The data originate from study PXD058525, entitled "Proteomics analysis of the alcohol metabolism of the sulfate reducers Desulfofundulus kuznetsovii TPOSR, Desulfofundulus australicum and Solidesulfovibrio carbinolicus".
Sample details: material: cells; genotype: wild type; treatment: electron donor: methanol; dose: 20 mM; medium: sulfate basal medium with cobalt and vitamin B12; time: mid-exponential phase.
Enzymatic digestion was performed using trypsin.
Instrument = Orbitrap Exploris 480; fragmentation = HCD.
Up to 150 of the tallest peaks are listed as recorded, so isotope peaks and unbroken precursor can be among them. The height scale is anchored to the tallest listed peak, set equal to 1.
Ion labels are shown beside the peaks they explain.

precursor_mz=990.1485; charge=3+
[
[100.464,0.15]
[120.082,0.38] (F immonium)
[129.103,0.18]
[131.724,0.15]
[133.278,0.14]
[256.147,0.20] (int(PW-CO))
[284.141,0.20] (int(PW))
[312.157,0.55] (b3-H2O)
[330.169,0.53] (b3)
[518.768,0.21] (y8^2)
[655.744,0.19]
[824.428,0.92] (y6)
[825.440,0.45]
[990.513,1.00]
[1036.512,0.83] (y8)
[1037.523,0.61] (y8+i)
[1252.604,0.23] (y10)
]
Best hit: DTIVPWPDPAATGFTFSEPDPELFYR
Confidence in the match: 60%
Measured neutral mass: 2967.424 Da